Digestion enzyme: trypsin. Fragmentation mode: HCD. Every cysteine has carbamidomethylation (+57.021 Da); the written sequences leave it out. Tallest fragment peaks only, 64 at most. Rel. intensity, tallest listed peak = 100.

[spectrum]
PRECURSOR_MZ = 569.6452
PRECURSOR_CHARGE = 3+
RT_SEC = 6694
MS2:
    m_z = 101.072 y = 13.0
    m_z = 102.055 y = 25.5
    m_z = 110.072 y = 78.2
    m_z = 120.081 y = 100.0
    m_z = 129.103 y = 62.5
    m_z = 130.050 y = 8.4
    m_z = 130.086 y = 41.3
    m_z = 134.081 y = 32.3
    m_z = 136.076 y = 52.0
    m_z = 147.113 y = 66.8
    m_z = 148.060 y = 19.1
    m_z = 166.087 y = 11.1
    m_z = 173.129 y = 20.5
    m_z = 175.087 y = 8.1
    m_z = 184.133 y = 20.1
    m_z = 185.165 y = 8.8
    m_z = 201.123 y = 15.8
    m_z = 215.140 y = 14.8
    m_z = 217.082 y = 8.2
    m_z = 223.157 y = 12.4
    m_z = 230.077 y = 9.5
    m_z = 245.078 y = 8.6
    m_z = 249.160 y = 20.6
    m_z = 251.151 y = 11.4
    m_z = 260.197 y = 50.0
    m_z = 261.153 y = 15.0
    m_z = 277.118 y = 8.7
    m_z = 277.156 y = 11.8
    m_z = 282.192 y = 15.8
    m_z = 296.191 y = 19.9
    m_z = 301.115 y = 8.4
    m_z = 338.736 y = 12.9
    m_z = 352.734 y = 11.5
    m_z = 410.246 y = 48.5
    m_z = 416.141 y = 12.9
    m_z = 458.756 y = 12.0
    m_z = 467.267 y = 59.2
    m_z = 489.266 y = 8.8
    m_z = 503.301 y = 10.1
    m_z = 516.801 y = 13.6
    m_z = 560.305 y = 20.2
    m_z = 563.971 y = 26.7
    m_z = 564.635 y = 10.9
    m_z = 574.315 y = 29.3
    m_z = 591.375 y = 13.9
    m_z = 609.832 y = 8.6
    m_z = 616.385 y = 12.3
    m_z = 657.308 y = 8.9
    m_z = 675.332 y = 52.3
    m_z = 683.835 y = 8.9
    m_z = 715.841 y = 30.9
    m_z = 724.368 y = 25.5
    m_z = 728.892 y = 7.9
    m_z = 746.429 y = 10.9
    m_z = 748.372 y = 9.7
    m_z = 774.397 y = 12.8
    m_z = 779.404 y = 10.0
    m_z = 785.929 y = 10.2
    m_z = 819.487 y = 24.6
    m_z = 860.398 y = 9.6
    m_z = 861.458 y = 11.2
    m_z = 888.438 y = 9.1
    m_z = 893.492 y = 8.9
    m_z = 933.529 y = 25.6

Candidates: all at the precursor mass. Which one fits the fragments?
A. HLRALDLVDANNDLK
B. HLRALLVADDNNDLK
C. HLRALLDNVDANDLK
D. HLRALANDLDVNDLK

It is C, HLRALLDNVDANDLK. Matched b and y fragment ions: 12 for A, 10 for B, 20 for C and 10 for D.

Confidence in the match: very strong, 99%
Matched peaks:
- 110.072: imm(H)
- 129.103: y1-H2O
- 130.086: y1-NH3
- 147.113: y1
- 223.157: a2
- 230.077: internal DN
- 251.151: b2
- 260.197: y2
- 296.191: b5^2
- 301.115: internal DAN
- 352.734: b6^2
- 410.246: b7^2
- 416.141: internal DAND
- 458.756: b8-NH3^2
- 467.267: b8^2
- 489.266: y4
- 516.801: b9^2
- 560.305: y5
- 563.971: precursor-NH3^3
- 574.315: b10^2
- 591.375: b5
- 609.832: b11^2
- 675.332: y6
- 724.368: b13^2
- 728.892: y13^2
- 774.397: y7
- 819.487: b7
- 888.438: y8
- 933.529: b8